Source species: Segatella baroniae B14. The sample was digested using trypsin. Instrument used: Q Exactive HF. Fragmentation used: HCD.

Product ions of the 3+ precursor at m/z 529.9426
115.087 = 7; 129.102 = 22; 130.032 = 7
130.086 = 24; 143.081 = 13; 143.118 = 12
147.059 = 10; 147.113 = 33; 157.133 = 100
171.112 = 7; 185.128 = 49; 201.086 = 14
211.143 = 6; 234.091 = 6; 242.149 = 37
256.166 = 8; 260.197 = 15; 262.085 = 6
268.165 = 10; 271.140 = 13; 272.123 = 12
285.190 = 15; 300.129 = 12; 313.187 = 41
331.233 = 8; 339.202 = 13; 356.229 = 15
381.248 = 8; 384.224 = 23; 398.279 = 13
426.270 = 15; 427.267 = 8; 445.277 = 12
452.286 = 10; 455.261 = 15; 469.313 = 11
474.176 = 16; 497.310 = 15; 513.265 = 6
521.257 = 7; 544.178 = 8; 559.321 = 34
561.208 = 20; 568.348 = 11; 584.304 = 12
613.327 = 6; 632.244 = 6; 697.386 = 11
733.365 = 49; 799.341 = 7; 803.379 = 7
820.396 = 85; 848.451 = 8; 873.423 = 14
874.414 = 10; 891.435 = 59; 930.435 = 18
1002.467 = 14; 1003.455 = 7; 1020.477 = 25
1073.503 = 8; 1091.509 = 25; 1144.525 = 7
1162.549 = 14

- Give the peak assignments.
  - 115.09: int. AA-CO
- 129.10: y1-H2O
- 130.09: y1-NH3
- 143.08: int. AA
- 143.12: int. GI-CO
- 147.11: y1
- 157.13: a2
- 171.11: int. GI
- 185.13: b2
- 201.09: int. AE
- 234.09: int. SC[Propionamide]-CO
- 242.15: int. LAG
- 256.17: b3
- 260.20: y2
- 262.09: int. SC[Propionamide]
- 272.12: int. AAE
- 285.19: a4
- 300.13: int. NNA
- 313.19: b4
- 331.23: y3
- 398.28: a5
- 426.27: b5
- 427.27: y4-H2O
- 445.28: y4
- 469.31: a6
- 474.18: int. C[Propionamide]NNA
- 497.31: b6
- 559.32: y5
- 568.35: b7
- 697.39: b8
- 733.37: y6
- 820.40: y7
- 873.42: y8-H2O
- 874.41: y8-NH3
- 891.44: y8
- 1002.47: y9-H2O
- 1003.46: y9-NH3
- 1020.48: y9
- 1073.50: y10-H2O
- 1091.51: y10
- 1162.55: y11

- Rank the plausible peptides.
  ALAGIAAEASC[Propionamide]NNAIK (probable, 90%)

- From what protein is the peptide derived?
  Outer membrane protein (PBR_0330, D8DXY1), residues 276 to 291.

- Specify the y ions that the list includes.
  y1, y2, y3, y4, y5, y6, y7, y8, y9, y10 and y11.